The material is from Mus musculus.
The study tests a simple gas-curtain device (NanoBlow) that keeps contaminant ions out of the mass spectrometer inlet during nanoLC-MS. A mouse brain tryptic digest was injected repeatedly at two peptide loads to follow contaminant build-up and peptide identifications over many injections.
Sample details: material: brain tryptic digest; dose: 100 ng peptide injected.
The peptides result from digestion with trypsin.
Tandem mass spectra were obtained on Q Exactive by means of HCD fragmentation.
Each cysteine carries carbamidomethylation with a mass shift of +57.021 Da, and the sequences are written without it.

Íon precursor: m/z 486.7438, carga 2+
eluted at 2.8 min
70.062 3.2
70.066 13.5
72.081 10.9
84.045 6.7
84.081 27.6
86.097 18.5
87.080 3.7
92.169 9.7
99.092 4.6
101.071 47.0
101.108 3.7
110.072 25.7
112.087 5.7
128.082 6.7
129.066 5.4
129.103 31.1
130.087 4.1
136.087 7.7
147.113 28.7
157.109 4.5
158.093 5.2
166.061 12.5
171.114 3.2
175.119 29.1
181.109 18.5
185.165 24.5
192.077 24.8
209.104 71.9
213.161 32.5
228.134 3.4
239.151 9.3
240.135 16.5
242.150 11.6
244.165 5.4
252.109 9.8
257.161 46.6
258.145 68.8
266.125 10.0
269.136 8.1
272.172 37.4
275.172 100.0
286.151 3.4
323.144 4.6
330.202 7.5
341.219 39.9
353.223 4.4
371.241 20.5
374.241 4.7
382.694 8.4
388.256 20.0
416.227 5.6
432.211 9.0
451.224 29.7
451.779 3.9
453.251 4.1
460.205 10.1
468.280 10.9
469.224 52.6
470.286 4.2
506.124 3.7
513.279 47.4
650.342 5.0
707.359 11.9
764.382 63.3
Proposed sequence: AHGGHPGSPR
Chance of being right: 0.99
Formula: C40H61N17O12; Theoretical neutral mass: 971.4686 Da; Precursor mass error: +4.6 ppm; Matched intensity: 36%; Organism: Mus musculus; Precursor neutral mass: 971.473 Da; Order not shown by the fragments: G7-S8
What each peak is: 70.066 -> Imm-P; 110.072 -> Imm-H; 112.087 -> Imm-R-NH3; 157.109 -> y1-H2O; 158.093 -> y1-NH3; 175.119 -> y1; 181.109 -> a2; 209.104 -> b2; 252.109 -> int HGG; 266.125 -> b3; 272.172 -> y2; 323.144 -> b4; 382.694 -> y8++; 416.227 -> y4; 432.211 -> a5; 451.224 -> y9++; 460.205 -> b5; 513.279 -> y5; 650.342 -> y6; 707.359 -> y7; 764.382 -> y8